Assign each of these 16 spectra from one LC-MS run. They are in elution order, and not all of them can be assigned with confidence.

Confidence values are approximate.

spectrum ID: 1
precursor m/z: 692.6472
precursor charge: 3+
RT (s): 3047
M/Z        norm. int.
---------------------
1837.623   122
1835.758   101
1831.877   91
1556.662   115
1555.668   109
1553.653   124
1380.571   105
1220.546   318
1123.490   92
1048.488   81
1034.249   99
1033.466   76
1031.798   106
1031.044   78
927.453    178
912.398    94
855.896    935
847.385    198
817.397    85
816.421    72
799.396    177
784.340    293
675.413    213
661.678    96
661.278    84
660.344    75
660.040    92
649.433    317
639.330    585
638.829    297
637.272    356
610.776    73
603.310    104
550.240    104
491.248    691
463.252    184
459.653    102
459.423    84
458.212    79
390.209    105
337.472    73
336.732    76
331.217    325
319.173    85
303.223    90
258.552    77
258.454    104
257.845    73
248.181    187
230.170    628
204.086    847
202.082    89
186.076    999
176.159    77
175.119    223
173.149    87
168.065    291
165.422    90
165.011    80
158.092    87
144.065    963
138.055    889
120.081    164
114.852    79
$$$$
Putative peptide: (+229.16)-TC(+57.02)PPNQFSC(+57.02)ASGR + O-linked sugar of composition HexNAc1Hex1 (+365.132 Da) (site open)
Estimated probability: 90%
Observed mass: 2074.920 Da
Explained peaks:
m/z 186.08: HexNAc-H2O
m/z 144.07: HexNAc fragment
m/z 855.90: Y0^2
m/z 138.06: HexNAc fragment
m/z 204.09: HexNAc
m/z 491.25: b2
m/z 230.17: intact tag
m/z 637.27: y6
m/z 331.22: b1
m/z 1220.55: y11
m/z 784.34: y7
m/z 168.07: HexNAc-2H2O
m/z 175.12: y1
m/z 463.25: a2
m/z 927.45: b6
m/z 799.40: b5
m/z 120.08: F immonium
m/z 390.21: y4
m/z 1380.57: y12
m/z 550.24: y5
m/z 912.40: y8
m/z 1123.49: y10
m/z 303.22: a1
m/z 158.09: y1-17
m/z 319.17: y3
m/z 610.78: y11^2

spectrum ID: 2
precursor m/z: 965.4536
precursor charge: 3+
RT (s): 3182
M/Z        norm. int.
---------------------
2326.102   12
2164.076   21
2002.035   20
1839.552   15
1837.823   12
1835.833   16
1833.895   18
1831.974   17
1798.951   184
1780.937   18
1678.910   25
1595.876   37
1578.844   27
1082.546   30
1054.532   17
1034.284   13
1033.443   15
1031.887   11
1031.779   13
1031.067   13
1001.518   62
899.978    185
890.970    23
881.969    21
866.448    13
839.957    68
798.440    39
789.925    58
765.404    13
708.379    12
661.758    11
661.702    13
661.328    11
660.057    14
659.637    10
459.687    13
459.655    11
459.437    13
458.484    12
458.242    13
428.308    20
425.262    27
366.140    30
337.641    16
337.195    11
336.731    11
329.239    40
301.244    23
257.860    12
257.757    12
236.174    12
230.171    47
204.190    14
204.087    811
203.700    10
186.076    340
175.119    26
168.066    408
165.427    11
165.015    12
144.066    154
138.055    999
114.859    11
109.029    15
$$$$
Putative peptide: (+229.16)-VVN(+1298.48)STTGPGEHLR
Estimated probability: 90%
Monoisotopic mass: 2893.3390 Da
Bonds covered: 8 of 12
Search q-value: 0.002
Observed mass: 2893.339 Da
Stretches of unproven order: S4-T5, P8-E10, H11-L12
Explained peaks:
m/z 138.06: HexNAc fragment
m/z 204.09: HexNAc
m/z 168.07: HexNAc-2H2O
m/z 186.08: HexNAc-H2O
m/z 899.98: Y1^2
m/z 1798.95: Y1
m/z 144.07: HexNAc fragment
m/z 1001.52: Y2^2
m/z 230.17: intact tag
m/z 329.24: b1
m/z 798.44: Y0^2
m/z 1595.88: Y0
m/z 366.14: HexHexNAc
m/z 1082.55: Y3^2
m/z 425.26: y3
m/z 175.12: y1
m/z 301.24: a1
m/z 2164.08: Y3
m/z 2002.04: Y2
m/z 428.31: b2
m/z 1054.53: y10
m/z 866.45: y8
m/z 765.40: y7
m/z 708.38: y6

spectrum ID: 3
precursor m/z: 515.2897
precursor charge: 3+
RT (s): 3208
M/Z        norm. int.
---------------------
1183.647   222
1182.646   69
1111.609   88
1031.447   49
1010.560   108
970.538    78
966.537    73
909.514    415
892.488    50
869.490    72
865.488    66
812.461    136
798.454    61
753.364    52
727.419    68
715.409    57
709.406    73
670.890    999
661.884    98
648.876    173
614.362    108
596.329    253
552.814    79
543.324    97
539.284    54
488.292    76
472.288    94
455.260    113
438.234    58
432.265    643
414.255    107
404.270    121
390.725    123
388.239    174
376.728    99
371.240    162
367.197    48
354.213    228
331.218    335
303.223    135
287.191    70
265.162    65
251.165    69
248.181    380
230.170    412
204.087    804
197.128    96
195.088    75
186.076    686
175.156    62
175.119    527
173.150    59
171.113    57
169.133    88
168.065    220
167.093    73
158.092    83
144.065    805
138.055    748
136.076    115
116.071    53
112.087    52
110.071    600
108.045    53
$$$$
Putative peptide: (+229.16)-TTPPTAATPVR with O-linked sugar of composition HexNAc1 (+203.079 Da); the site is not settled
Estimated probability: 90%
Observed mass: 1542.847 Da
Explained peaks:
m/z 670.89: Y0^2
m/z 144.07: HexNAc fragment
m/z 204.09: HexNAc
m/z 138.06: HexNAc fragment
m/z 186.08: HexNAc-H2O
m/z 432.27: b2
m/z 175.12: y1
m/z 909.51: y9
m/z 230.17: intact tag
m/z 331.22: b1
m/z 354.21: y3-17
m/z 168.07: HexNAc-2H2O
m/z 371.24: y3
m/z 812.46: y8
m/z 303.22: a1
m/z 404.27: a2
m/z 455.26: y9^2
m/z 1010.56: y10
m/z 614.36: y6
m/z 414.26: b2-18
m/z 543.32: y5
m/z 197.13: PV internal
m/z 472.29: y4
m/z 169.13: PV-28 internal
m/z 158.09: y1-17
m/z 970.54: b8
m/z 709.41: b5-18
m/z 869.49: b7
m/z 727.42: b5
m/z 798.45: b6
m/z 438.23: PPTAA internal
m/z 715.41: y7
m/z 539.28: PPTAAT internal
m/z 112.09: R-17 immonium
m/z 892.49: y9-17
m/z 367.20: PPTA internal

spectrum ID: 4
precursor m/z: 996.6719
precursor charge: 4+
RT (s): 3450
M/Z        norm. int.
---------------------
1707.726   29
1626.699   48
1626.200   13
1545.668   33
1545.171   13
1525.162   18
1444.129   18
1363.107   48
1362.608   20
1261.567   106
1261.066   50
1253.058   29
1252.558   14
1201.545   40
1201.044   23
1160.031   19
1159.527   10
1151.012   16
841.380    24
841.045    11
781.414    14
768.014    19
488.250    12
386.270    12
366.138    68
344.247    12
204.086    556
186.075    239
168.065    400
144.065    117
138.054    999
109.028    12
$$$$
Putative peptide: unknown
Observed mass: 3982.658 Da

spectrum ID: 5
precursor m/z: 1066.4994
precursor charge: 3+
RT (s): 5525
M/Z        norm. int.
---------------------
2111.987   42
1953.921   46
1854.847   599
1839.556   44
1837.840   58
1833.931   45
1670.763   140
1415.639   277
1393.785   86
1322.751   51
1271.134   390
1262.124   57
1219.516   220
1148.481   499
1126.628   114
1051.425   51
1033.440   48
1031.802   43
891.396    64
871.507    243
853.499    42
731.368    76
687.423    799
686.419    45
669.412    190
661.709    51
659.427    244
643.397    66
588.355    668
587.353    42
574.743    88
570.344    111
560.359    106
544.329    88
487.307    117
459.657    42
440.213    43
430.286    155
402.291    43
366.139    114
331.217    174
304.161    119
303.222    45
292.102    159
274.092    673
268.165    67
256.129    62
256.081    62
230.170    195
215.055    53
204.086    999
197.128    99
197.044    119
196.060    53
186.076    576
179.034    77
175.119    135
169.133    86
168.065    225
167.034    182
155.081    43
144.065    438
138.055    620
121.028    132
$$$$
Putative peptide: (+229.16)-TVGTVPSPGTPVAPC(+57.02)C(+57.02)GQLEER and O-linked sugar of composition HexNAc1Hex1NeuAc1 (+656.228 Da), position not fixed by the fragments
Estimated probability: 90%
Observed mass: 3196.476 Da
Explained peaks:
m/z 204.09: HexNAc
m/z 687.42: b5
m/z 274.09: NeuAc-H2O
m/z 588.36: b4
m/z 138.06: HexNAc fragment
m/z 1854.85: y17
m/z 186.08: HexNAc-H2O
m/z 1148.48: y9
m/z 144.07: HexNAc fragment
m/z 1271.13: Y0^2
m/z 1415.64: y12
m/z 659.43: a5
m/z 871.51: b7
m/z 168.07: HexNAc-2H2O
m/z 1219.52: y10
m/z 230.17: intact tag
m/z 669.41: b5-18
m/z 331.22: b1
m/z 292.10: NeuAc
m/z 430.29: b2
m/z 1670.76: y15
m/z 175.12: y1
m/z 304.16: y2
m/z 487.31: b3
m/z 1126.63: b10
m/z 366.14: HexHexNAc
m/z 570.34: b4-18
m/z 560.36: a4
m/z 197.13: VP internal
m/z 574.74: y9^2
m/z 169.13: VP-28 internal
m/z 1393.79: b13
m/z 731.37: y6
m/z 268.17: PVA internal
m/z 891.40: y7
m/z 256.13: PGT internal
m/z 1322.75: b12
m/z 1051.43: y8
m/z 1953.92: y18
m/z 303.22: a1
m/z 402.29: a2
m/z 440.21: PSPGT internal
m/z 155.08: PG internal
m/z 853.50: b7-18
m/z 2111.99: y20

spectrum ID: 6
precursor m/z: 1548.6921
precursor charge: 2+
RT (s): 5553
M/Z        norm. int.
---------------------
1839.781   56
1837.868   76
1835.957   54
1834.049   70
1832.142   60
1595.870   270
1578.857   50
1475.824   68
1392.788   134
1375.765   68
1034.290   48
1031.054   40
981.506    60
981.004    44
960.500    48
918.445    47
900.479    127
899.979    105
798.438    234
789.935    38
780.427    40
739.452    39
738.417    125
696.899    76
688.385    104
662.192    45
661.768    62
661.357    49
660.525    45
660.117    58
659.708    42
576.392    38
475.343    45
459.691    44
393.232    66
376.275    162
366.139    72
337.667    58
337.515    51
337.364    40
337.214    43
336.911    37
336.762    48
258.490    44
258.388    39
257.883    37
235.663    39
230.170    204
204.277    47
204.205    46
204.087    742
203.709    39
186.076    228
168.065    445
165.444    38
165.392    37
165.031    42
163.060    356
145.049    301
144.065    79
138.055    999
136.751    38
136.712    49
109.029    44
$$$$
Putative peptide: (+229.16)-YFN(+1702.58)YTVK(+229.16) as its M+1 isotope
Estimated probability: 90%
Monoisotopic mass: 3094.3668 Da
Bonds covered: 5 of 6
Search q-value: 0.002
Observed mass: 3095.370 Da (M+1 peak)
Stretches of unproven order: F2-N3
Explained peaks:
m/z 138.06: HexNAc fragment
m/z 204.09: HexNAc
m/z 168.07: HexNAc-2H2O
m/z 1595.87: Y1
m/z 798.44: Y1^2
m/z 186.08: HexNAc-H2O
m/z 230.17: intact tag
m/z 376.28: y1
m/z 1392.79: Y0
m/z 900.48: Y2^2 isotope
m/z 899.98: Y2^2
m/z 144.07: HexNAc fragment
m/z 696.90: Y0^2
m/z 366.14: HexHexNAc
m/z 393.23: b1
m/z 981.51: Y3^2 isotope
m/z 918.45: b5
m/z 475.34: y2
m/z 981.00: Y3^2
m/z 739.45: y4
m/z 576.39: y3

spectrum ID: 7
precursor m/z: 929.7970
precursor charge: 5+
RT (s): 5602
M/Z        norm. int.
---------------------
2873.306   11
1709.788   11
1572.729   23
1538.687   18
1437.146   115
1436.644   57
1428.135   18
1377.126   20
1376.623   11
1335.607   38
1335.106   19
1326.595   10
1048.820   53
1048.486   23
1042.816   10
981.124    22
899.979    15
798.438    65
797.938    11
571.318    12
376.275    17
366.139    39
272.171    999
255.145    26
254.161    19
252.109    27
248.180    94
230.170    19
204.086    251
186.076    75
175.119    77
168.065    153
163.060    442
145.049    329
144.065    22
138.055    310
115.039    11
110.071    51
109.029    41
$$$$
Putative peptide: unknown
Observed mass: 4643.949 Da

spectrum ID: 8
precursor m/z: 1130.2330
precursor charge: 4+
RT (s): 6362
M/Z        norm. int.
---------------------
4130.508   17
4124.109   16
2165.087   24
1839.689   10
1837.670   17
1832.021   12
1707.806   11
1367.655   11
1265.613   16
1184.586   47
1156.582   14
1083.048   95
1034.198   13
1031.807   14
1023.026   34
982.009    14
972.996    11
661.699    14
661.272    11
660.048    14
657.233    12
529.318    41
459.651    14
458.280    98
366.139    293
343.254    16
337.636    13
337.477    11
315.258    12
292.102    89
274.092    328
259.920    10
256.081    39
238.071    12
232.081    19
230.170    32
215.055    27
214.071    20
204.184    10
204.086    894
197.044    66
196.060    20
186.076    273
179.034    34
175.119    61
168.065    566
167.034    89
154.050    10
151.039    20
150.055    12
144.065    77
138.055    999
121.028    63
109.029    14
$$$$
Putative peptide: (+229.16)-LDAPTNLQFVNETDR with an N-glycan of about 2556 Da, composition not settled
Estimated probability: 90%
Observed mass: 4516.903 Da
Explained peaks:
m/z 138.06: HexNAc fragment
m/z 204.09: HexNAc
m/z 168.07: HexNAc-2H2O
m/z 366.14: HexHexNAc
m/z 186.08: HexNAc-H2O
m/z 458.28: b2
m/z 1083.05: Y1^2
m/z 144.07: HexNAc fragment
m/z 175.12: y1
m/z 1184.59: Y2^2
m/z 529.32: b3
m/z 230.17: intact tag
m/z 2165.09: Y1
m/z 1265.61: Y3^2
m/z 343.25: b1
m/z 315.26: a1

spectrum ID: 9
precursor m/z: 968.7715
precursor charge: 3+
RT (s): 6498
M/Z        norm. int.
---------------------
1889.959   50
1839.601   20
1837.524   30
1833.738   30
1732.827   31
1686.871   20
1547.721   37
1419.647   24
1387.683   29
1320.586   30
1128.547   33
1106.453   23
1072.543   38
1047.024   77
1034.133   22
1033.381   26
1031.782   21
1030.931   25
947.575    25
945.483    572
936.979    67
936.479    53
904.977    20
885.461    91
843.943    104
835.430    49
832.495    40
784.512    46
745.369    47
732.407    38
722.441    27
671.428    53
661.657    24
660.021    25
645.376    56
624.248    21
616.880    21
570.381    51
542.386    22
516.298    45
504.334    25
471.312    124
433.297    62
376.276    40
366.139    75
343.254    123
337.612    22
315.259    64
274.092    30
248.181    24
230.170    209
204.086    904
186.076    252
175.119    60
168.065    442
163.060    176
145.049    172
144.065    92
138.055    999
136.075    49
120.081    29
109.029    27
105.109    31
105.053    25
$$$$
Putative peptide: (+229.16)-LQVTLYN(+1216.42)C(+57.02)SFGR as its M+1 isotope
Estimated probability: 90%
Monoisotopic mass: 2902.2991 Da
Bonds covered: 7 of 11
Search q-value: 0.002
Observed mass: 2903.293 Da (M+1 peak)
Stretches of unproven order: N7-G11
Explained peaks:
m/z 138.06: HexNAc fragment
m/z 204.09: HexNAc
m/z 945.48: Y1^2
m/z 168.07: HexNAc-2H2O
m/z 186.08: HexNAc-H2O
m/z 230.17: intact tag
m/z 471.31: b2
m/z 343.25: b1
m/z 843.94: Y0^2
m/z 144.07: HexNAc fragment
m/z 1047.02: Y2^2
m/z 366.14: HexHexNAc
m/z 315.26: a1
m/z 175.12: y1
m/z 671.43: b4
m/z 570.38: b3
m/z 1889.96: Y1
m/z 136.08: Y immonium
m/z 784.51: b5
m/z 120.08: F immonium
m/z 947.58: b6
m/z 542.39: a3
m/z 1686.87: Y0

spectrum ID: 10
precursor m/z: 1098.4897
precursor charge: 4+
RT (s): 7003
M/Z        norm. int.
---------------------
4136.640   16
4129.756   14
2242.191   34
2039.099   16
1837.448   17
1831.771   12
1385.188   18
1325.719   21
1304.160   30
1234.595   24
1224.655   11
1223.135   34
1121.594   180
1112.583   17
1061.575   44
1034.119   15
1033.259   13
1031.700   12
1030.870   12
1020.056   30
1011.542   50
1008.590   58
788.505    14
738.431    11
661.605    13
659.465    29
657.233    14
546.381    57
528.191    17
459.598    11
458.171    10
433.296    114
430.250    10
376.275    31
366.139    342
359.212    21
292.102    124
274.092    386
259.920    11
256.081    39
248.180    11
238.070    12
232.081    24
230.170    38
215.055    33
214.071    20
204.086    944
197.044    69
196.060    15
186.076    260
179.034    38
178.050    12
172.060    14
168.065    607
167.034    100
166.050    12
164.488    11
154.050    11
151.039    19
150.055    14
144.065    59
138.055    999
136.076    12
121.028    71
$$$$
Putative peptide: (+229.16)-EAGNITTDGYEILGK(+229.16) plus an N-glycan near 2352 Da; its composition is open
Estimated probability: 90%
Observed mass: 4389.930 Da
Explained peaks:
m/z 138.06: HexNAc fragment
m/z 204.09: HexNAc
m/z 168.07: HexNAc-2H2O
m/z 274.09: NeuAc-H2O
m/z 366.14: HexHexNAc
m/z 186.08: HexNAc-H2O
m/z 1121.59: Y1^2
m/z 292.10: NeuAc
m/z 433.30: y2
m/z 144.07: HexNAc fragment
m/z 1008.59: y7
m/z 546.38: y3
m/z 230.17: intact tag
m/z 2242.19: Y1
m/z 1223.14: Y2^2
m/z 376.28: y1
m/z 1304.16: Y3^2
m/z 1020.06: Y0^2
m/z 659.47: y4
m/z 1325.72: y10
m/z 359.21: b1
m/z 1385.19: Y4^2
m/z 528.19: Hex2HexNAc
m/z 2039.10: Y0
m/z 657.23: HexHexNAcNeuAc
m/z 788.51: y5
m/z 136.08: Y immonium
m/z 1224.66: y9
m/z 430.25: b2

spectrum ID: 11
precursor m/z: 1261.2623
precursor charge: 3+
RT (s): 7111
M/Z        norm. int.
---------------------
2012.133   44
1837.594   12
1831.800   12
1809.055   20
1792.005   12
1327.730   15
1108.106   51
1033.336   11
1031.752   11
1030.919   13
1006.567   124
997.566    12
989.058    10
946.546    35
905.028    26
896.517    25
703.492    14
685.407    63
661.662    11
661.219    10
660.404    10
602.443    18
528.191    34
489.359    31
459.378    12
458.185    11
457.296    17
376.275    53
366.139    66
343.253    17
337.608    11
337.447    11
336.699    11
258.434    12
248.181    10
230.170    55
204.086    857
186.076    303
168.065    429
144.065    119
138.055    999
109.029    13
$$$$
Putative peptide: (+229.16)-LNLDGSNYTLLK(+229.16) plus an N-glycan near 1972 Da; its composition is open, taking the precursor as the M+1 isotope peak
Estimated probability: 90%
Observed mass: 3780.765 Da
Explained peaks:
m/z 138.06: HexNAc fragment
m/z 204.09: HexNAc
m/z 168.07: HexNAc-2H2O
m/z 186.08: HexNAc-H2O
m/z 1006.57: Y1^2
m/z 144.07: HexNAc fragment
m/z 366.14: HexHexNAc
m/z 685.41: b4
m/z 230.17: intact tag
m/z 376.28: y1
m/z 1108.11: Y2^2
m/z 2012.13: Y1
m/z 528.19: Hex2HexNAc
m/z 489.36: y2
m/z 905.03: Y0^2
m/z 1809.06: Y0
m/z 602.44: y3
m/z 457.30: b2
m/z 343.25: b1
m/z 703.49: y4

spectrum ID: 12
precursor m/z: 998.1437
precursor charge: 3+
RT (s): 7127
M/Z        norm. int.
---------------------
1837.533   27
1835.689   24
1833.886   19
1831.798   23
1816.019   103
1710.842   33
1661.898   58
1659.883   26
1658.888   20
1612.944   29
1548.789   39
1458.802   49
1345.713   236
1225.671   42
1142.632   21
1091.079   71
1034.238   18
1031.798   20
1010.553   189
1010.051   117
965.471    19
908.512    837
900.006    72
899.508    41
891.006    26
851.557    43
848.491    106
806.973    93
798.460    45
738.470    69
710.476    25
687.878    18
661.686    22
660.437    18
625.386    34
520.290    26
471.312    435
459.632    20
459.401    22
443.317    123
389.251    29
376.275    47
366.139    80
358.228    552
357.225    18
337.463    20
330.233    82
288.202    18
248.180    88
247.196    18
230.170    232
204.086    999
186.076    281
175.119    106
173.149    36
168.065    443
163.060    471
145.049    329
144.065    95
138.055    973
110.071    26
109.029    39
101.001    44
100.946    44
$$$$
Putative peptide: (+229.16)-QIPGLIQN(+1378.48)MTIR as its M+1 isotope
Estimated probability: 90%
Monoisotopic mass: 2990.4090 Da
Bonds covered: 9 of 11
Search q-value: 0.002
Observed mass: 2991.409 Da (M+1 peak)
Stretches of unproven order: P3-G4, Q7-N8
Explained peaks:
m/z 204.09: HexNAc
m/z 138.06: HexNAc fragment
m/z 908.51: Y1^2
m/z 358.23: b1
m/z 168.07: HexNAc-2H2O
m/z 471.31: b2
m/z 186.08: HexNAc-H2O
m/z 230.17: intact tag
m/z 1010.55: Y2^2 isotope
m/z 443.32: a2
m/z 1010.05: Y2^2
m/z 175.12: y1
m/z 1816.02: Y1
m/z 144.07: HexNAc fragment
m/z 806.97: Y0^2
m/z 330.23: a1
m/z 366.14: HexHexNAc
m/z 1091.08: Y3^2
m/z 738.47: b5
m/z 851.56: b6
m/z 625.39: b4
m/z 389.25: y3
m/z 1612.94: Y0
m/z 520.29: y4
m/z 710.48: a5
m/z 1142.63: y10
m/z 288.20: y2

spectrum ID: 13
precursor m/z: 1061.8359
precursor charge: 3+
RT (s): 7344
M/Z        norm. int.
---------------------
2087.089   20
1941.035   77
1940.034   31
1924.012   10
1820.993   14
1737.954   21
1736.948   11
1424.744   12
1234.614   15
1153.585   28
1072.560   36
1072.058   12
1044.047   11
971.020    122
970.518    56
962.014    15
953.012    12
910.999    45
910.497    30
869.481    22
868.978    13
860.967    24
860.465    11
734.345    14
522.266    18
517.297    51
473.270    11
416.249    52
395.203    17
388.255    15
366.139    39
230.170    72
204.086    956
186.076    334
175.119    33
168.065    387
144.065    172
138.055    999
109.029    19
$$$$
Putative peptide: (+229.16)-WTPLNSSTIIGYR with an N-glycan of about 1445 Da, composition not settled, taking the precursor as the M+2 isotope peak
Estimated probability: 90%
Observed mass: 3182.486 Da
Explained peaks:
m/z 138.06: HexNAc fragment
m/z 204.09: HexNAc
m/z 168.07: HexNAc-2H2O
m/z 186.08: HexNAc-H2O
m/z 144.07: HexNAc fragment
m/z 971.02: Y1^2 isotope
m/z 230.17: intact tag
m/z 970.52: Y1^2
m/z 416.25: b1
m/z 517.30: b2
m/z 366.14: HexHexNAc
m/z 175.12: y1
m/z 1940.03: Y1
m/z 910.50: b6-18
m/z 869.48: Y0^2 isotope
m/z 1737.95: Y0 isotope
m/z 395.20: y3
m/z 388.26: a1
m/z 868.98: Y0^2
m/z 1072.06: Y2^2
m/z 1736.95: Y0

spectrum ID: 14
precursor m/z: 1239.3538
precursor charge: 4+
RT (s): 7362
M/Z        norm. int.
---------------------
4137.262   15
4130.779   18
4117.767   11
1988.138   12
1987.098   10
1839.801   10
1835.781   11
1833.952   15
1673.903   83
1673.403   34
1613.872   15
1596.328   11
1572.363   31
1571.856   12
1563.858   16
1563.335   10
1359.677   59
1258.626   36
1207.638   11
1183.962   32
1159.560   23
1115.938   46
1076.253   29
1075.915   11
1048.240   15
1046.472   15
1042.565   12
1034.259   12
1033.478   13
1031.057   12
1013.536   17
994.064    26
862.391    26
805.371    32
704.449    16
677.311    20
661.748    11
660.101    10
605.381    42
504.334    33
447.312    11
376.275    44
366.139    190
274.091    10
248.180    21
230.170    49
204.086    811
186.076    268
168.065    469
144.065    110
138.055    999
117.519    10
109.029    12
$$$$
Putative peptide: (+229.16)-GTC(+57.02)EQGPSIVTPPK(+229.16)DIWNVTGAK(+229.16), glycosylated (about 1810 Da of glycan, composition uncertain), taking the precursor as the M+2 isotope peak
Estimated probability: 90%
Observed mass: 4953.386 Da
Explained peaks:
m/z 138.06: HexNAc fragment
m/z 204.09: HexNAc
m/z 168.07: HexNAc-2H2O
m/z 186.08: HexNAc-H2O
m/z 366.14: HexHexNAc
m/z 144.07: HexNAc fragment
m/z 1673.90: Y1^2 isotope
m/z 1359.68: b11
m/z 230.17: intact tag
m/z 1115.94: Y1^3
m/z 376.28: y1
m/z 605.38: y4
m/z 1258.63: b10
m/z 1673.40: Y1^2
m/z 504.33: y3
m/z 805.37: b5
m/z 1572.36: Y0^2 isotope
m/z 862.39: b6
m/z 1159.56: b9
m/z 677.31: b4
m/z 1013.54: b15^2
m/z 704.45: y5
m/z 1048.24: Y0^3
m/z 1046.47: b8
m/z 1571.86: Y0^2
m/z 447.31: y2

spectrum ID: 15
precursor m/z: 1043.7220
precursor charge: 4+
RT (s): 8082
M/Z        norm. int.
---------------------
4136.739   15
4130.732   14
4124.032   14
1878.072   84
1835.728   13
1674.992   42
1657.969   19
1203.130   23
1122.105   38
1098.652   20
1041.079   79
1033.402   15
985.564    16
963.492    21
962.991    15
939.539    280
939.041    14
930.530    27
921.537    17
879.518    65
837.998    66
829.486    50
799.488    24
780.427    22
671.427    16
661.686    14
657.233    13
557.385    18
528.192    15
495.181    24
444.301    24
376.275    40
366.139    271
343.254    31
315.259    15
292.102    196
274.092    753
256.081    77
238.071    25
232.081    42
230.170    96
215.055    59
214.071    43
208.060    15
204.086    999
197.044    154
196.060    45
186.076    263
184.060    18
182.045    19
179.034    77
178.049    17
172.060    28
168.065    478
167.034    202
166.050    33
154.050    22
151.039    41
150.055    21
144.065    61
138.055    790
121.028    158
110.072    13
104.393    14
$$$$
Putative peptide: (+229.16)-LTINQWISN(+2495.87)K(+229.16) as its M+1 isotope
Estimated probability: 90%
Monoisotopic mass: 4169.8549 Da
Bonds covered: 8 of 9
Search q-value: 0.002
Observed mass: 4170.859 Da (M+1 peak)
Stretches of unproven order: S8-N9
Explained peaks:
m/z 204.09: HexNAc
m/z 138.06: HexNAc fragment
m/z 274.09: NeuAc-H2O
m/z 168.07: HexNAc-2H2O
m/z 939.54: Y1^2
m/z 366.14: HexHexNAc
m/z 186.08: HexNAc-H2O
m/z 292.10: NeuAc
m/z 230.17: intact tag
m/z 1878.07: Y1
m/z 1041.08: Y2^2
m/z 838.00: Y0^2
m/z 144.07: HexNAc fragment
m/z 1674.99: Y0
m/z 376.28: y1
m/z 1122.11: Y3^2
m/z 343.25: b1
m/z 444.30: b2
m/z 799.49: b5
m/z 1203.13: Y4^2
m/z 1098.65: b7
m/z 557.39: b3
m/z 671.43: b4
m/z 985.56: b6
m/z 528.19: Hex2HexNAc
m/z 315.26: a1
m/z 657.23: HexHexNAcNeuAc

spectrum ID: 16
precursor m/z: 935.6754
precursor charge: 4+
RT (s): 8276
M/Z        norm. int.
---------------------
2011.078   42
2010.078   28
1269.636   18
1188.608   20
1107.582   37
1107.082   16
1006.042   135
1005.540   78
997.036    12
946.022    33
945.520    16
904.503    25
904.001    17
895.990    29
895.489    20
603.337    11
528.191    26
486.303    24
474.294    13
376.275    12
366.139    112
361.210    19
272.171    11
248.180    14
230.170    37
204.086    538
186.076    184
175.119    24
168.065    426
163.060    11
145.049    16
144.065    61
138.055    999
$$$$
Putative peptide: (+229.16)-MIENGSLSFLPTLR, glycosylated (about 1931 Da of glycan, composition uncertain), taking the precursor as the M+2 isotope peak
Estimated probability: 90%
Observed mass: 3738.672 Da
Explained peaks:
m/z 138.06: HexNAc fragment
m/z 204.09: HexNAc
m/z 168.07: HexNAc-2H2O
m/z 186.08: HexNAc-H2O
m/z 1006.04: Y1^2 isotope
m/z 366.14: HexHexNAc
m/z 1005.54: Y1^2
m/z 144.07: HexNAc fragment
m/z 2011.08: Y1 isotope
m/z 1107.58: Y2^2 isotope
m/z 230.17: intact tag
m/z 2010.08: Y1
m/z 528.19: Hex2HexNAc
m/z 904.50: Y0^2 isotope
m/z 486.30: y4
m/z 175.12: y1
m/z 361.21: b1
m/z 904.00: Y0^2
m/z 1107.08: Y2^2
m/z 474.29: b2
m/z 603.34: b3

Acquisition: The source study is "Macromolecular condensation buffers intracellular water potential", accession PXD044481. Taxonomy: Mus musculus. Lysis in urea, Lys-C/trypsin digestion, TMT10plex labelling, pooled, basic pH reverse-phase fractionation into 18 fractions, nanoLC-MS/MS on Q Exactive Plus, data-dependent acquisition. The sample: material: primary lung fibroblasts; tmt channels: control, hypoosmotic, hyperosmotic, low temperature, high temperature (duplicates) mixed in one run. Enzyme used for proteolysis: trypsin. The technique used to fragment the peptides was HCD.